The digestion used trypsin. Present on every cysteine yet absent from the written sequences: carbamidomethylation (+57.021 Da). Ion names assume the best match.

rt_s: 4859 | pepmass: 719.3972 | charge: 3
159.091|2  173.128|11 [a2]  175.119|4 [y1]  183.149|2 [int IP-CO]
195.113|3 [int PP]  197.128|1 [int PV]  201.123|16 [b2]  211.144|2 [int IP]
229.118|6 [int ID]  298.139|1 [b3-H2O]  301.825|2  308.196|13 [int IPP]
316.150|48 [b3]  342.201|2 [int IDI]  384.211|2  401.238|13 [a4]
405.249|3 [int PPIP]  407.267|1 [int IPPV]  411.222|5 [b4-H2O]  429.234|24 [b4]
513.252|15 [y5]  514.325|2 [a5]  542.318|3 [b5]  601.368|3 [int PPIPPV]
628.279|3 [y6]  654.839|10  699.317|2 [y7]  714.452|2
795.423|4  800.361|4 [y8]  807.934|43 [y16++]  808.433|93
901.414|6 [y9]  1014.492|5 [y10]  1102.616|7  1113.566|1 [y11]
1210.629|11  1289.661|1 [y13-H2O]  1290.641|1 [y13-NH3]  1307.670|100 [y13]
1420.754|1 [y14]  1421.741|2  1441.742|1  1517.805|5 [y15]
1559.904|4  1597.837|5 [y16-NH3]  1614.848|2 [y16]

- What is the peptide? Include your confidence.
  1) SIDIIPPIPPVITTAN(deam)GGSHR 0.99

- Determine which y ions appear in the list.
  y1, y5, y6, y7, y8, y9, y10, y11, y13, y14, y15 and y16.

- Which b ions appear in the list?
  b2, b3, b4 and b5.

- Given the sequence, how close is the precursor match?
  From the calculated m/z, 719.3952, an error of +2.8 ppm follows.

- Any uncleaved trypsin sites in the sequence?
  No missed cleavages.